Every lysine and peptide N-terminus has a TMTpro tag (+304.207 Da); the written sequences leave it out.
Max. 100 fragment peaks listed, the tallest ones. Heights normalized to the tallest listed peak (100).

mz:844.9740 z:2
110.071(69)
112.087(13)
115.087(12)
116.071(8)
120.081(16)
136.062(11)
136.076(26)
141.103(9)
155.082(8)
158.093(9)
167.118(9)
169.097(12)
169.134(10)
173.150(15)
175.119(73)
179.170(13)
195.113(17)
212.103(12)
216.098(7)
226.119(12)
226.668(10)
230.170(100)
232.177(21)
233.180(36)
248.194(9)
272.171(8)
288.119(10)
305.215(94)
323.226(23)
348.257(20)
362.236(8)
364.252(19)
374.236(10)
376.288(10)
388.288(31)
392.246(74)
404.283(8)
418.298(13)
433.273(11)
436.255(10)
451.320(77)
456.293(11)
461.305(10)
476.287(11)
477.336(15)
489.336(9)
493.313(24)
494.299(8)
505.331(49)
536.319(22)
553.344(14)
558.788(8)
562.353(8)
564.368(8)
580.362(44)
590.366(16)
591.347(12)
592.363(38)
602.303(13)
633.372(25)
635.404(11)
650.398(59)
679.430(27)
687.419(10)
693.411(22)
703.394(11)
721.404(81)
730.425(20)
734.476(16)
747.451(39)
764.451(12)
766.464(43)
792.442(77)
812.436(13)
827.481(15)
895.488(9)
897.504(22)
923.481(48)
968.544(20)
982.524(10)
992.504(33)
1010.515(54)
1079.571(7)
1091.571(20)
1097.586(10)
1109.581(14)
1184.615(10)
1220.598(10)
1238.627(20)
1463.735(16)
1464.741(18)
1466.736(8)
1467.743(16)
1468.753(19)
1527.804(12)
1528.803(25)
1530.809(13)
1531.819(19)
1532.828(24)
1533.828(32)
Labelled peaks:
* 451.320 = y(1) +K
* 580.362 = y(2) +E
* 679.430 = y(3) +V
* 766.464 = y(4) +S
* 897.504 = y(5) +M
* 968.544 = y(6) +A
* 1097.586 = y(7) +E
* 1184.615 = y(8) +S
* 392.246 = b(1) +S
* 505.331 = b(2) +L
* 592.363 = b(3) +S
* 721.404 = b(4) +E
* 792.442 = b(5) +A
* 923.481 = b(6) +M
* 1010.515 = b(7) +S
* 1109.581 = b(8) +V
* 1238.627 = b(9) +E
* 562.353 = y(2)-H2O
* 1079.571 = y(7)-H2O
* 703.394 = b(4)-H2O
* 992.504 = b(7)-H2O
* 1091.571 = b(8)-H2O
* 364.252 = a(1)
* 477.336 = a(2)
* 564.368 = a(3)
* 693.411 = a(4)
* 764.451 = a(5)
* 895.488 = a(6)
* 982.524 = a(7)
* 288.119 = int(SEA)
* 305.215 = cleaved tag
Peptide call: SLSEAMSVEK 0.99
Elemental formula: C60[13C]14H127N13[15N]4O24S
Cleavages seen: 9 of 9
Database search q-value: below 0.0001
Protein match: Parafibromin (CDC73, Q6P1J9)
Position in protein: 172-181
Order not shown by the fragments: none

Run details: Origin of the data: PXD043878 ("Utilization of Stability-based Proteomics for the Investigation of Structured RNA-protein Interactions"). Organism(s): Homo sapiens. Recorded for this sample: strain: LNCaP; material: nuclear lysate. Digestion enzyme: trypsin. Fragment spectra were generated by HCD and measured on Orbitrap Exploris 480.